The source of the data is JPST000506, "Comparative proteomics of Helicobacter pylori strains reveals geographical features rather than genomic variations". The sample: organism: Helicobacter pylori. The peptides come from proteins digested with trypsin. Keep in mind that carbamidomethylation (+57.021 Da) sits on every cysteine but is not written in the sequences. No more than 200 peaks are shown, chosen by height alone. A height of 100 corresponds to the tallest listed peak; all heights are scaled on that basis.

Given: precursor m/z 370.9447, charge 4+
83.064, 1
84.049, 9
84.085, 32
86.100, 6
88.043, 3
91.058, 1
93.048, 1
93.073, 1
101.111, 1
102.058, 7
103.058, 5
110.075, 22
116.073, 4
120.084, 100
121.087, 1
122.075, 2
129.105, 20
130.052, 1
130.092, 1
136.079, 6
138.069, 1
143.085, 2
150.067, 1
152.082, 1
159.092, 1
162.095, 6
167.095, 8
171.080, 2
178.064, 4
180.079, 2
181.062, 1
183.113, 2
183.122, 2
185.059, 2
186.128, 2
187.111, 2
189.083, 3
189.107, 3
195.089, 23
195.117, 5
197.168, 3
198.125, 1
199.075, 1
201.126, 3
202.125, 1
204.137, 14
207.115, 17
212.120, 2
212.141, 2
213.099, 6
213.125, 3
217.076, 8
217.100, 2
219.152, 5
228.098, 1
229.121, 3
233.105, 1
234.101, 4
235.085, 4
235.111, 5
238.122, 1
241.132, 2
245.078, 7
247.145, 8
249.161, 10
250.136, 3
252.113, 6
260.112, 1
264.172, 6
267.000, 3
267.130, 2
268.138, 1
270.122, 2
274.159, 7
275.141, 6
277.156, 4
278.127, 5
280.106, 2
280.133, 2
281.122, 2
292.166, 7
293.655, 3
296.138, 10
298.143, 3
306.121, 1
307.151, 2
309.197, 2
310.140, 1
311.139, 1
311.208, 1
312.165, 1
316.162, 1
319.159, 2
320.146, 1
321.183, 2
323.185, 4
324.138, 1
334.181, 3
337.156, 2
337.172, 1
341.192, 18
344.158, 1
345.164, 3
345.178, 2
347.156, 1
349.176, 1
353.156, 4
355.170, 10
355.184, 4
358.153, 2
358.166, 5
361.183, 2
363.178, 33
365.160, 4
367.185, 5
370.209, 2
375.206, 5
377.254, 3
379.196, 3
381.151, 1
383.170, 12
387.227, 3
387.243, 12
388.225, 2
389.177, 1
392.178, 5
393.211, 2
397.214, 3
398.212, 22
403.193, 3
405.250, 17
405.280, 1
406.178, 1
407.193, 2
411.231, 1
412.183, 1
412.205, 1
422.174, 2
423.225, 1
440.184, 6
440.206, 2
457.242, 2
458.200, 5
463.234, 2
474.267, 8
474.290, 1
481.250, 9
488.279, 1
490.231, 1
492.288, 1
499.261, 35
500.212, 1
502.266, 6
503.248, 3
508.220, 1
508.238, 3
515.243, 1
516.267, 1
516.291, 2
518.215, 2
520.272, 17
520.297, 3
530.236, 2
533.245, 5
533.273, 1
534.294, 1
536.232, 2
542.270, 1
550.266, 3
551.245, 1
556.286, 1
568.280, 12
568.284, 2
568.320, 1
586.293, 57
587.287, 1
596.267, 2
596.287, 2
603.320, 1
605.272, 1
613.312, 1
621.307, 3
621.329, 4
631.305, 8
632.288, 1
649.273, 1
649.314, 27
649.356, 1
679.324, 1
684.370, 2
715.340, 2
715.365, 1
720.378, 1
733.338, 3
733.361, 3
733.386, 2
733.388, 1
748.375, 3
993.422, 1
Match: KYIDEVFSTGHGK [confident]
PTMs: none; Molecular formula: C67H101N17O21; Monoisotopic mass: 1479.7358 Da; Precursor mass error: +9.4 ppm; Cleavages seen: 10 of 12; From protein: NADPH quinone reductase MdaB (DD776_03470, A0A496JCI7); Organism: Helicobacter pylori
Explained peaks: 120.084: F immonium, 121.087: F immonium iso1, 167.095: y5^3+, 187.111: y2-17, 195.089: internal-GH, 204.137: y2, 241.132: y5-18^2+, 245.078: internal-DE, 247.145: internal-VF, 249.161: internal-YI-28, 250.136: y5^2+, 264.172: a2, 274.159: b2-18, 275.141: b2-17, 277.156: internal-YI, 292.166: b2, 293.655: y6^2+, 296.138: internal-TGH, 316.162: b5-18^2+, 323.185: y3-18, 341.192: y3, 353.156: internal-TGHG, 367.185: y7^2+, 377.254: a3, 383.170: internal-STGH, 387.243: b3-18, 388.225: b3-17, 392.178: internal-YID, 398.212: y4, 405.250: b3, 481.250: y9^2+, 499.261: y5, 502.266: b4-18, 503.248: b4-17, 520.272: b4, 530.236: y10-17^2+, 533.273: b9-18^2+, 542.270: b9^2+, 568.280: y6-18, 586.293: y6, 631.305: b5-18, 632.288: b5-17, 649.314: b5, 715.340: y7-18, 733.361: y7, 748.375: b6